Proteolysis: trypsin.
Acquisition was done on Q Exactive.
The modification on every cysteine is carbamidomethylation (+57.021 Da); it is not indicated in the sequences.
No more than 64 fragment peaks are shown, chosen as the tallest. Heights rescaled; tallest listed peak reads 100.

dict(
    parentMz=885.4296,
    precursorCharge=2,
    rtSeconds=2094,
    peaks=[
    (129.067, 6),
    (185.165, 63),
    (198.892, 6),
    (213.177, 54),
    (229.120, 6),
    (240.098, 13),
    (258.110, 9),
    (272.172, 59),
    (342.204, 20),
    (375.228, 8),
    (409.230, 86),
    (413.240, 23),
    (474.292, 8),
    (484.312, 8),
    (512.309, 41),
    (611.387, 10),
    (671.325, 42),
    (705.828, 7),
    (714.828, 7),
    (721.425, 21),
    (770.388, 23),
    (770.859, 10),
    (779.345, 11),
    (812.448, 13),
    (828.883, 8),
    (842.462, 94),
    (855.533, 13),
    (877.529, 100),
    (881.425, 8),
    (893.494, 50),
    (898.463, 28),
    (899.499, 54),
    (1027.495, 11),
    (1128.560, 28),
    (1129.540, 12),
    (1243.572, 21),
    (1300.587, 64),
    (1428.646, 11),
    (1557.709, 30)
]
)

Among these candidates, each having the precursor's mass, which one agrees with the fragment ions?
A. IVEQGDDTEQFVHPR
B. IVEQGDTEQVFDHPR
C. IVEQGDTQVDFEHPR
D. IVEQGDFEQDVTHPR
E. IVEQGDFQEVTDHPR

Candidate B, IVEQGDTEQVFDHPR. Ion matches (b and y): 11 for A, 15 for B, 12 for C, 11 for D and 11 for E.

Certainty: 99%
Peak labels:
y3 409.230
y11 1300.587
a2 185.165
y2 272.172
y5 671.325
y13 1557.709
y9 1128.560
y7 898.463
y6 770.388
y10 1243.572
b3 342.204
int(EQ-H2O) 240.098
y12 1428.646
y13^2 779.345
y8 1027.495
int(EQ) 258.110
y7-NH3 881.425
y14^2 828.883
y12^2 714.828
y12-H2O^2 705.828
int(VE) 229.120